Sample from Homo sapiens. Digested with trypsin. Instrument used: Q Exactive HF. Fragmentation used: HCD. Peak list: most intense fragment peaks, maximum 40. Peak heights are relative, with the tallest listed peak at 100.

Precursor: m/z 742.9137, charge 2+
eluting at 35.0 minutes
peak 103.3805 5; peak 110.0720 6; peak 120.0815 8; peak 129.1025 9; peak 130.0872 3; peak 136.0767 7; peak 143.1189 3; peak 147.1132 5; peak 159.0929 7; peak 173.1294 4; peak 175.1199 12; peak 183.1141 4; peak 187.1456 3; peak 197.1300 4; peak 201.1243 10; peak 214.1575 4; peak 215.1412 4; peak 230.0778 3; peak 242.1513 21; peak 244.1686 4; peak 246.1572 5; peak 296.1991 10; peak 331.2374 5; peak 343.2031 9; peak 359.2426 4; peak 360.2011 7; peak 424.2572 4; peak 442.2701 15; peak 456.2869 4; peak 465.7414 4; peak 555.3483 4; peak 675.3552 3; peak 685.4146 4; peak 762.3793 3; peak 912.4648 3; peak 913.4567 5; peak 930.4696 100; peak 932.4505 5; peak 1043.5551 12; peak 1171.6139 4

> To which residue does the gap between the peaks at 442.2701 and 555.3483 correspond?
The residue mass of leucine or isoleucine (L/I) is 113.0841, which matches the gap of 113.0782.

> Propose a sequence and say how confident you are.
1) VTLQIPASSLDANR (confidence 99%)

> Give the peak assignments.
173.1294 [a2], 175.1199 [y1], 183.1141 [b2-H2O], 187.1456 [int TL-CO], 197.1300 [int TL-H2O], 201.1243 [b2], 214.1575 [int LQ-CO], 215.1412 [int TL], 242.1513 [int LQ], 296.1991 [b3-H2O], 360.2011 [y3], 424.2572 [b4-H2O], 442.2701 [b4], 456.2869 [int TLQI], 465.7414 [y9^2+], 555.3483 [b5], 762.3793 [y7], 912.4648 [y9-H2O], 930.4696 [y9], 1043.5551 [y10], 1171.6139 [y11]

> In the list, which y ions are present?
y1, y3, y7, y9, y10 and y11.

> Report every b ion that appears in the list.
b2, b4 and b5.

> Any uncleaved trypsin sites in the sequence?
No, none.

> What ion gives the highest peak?
At m/z 930.4696 the ion is y9, which denotes the last 9 residues (PASSLDANR), charge 1+.